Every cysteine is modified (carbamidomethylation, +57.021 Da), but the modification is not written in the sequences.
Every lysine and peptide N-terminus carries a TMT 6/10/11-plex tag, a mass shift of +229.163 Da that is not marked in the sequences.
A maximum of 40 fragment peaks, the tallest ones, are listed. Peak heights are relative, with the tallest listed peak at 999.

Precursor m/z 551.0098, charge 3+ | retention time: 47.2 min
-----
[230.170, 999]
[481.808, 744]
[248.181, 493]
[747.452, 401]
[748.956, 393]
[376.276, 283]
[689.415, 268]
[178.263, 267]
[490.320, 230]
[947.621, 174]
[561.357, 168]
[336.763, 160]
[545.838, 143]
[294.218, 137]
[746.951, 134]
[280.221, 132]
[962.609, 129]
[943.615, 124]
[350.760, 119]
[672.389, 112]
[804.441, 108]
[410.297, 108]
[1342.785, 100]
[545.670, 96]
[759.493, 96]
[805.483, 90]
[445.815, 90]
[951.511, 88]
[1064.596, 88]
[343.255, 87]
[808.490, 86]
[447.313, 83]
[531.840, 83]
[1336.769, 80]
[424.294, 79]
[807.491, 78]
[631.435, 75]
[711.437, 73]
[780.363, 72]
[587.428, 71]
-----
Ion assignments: intact tag 230.170; b1²⁺ 294.218; b2²⁺ 350.760; y1 376.276; b3²⁺ 424.294; b4²⁺ 481.808; y2 490.320; b5²⁺ 545.838; y3 561.357; b1 587.428; y4-NH3 672.389; y4 689.415; y5 804.441; y6 951.511; b4 962.609; y7 1064.596
Rank 1: KLFDQANK, probability 99%
Modified residues: only the fixed ones; Calculated mass: 1650.0073 Da; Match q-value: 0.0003; Observed mass: 1650.008 Da; Residues the ladder does not order: none

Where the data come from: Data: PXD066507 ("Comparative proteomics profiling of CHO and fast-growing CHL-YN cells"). The sample was taken from Cricetulus griseus. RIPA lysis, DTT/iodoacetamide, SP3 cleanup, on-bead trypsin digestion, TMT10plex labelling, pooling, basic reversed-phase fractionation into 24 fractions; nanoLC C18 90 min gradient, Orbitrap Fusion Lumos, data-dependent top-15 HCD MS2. Experimental condition: tmt channels: CHO-K1-IgG cells, CHL-YN-IgG cells, lung tissue (triplicates); fraction: 23. Digestion: trypsin. Instrument: Orbitrap Fusion Lumos (fragmentation by HCD).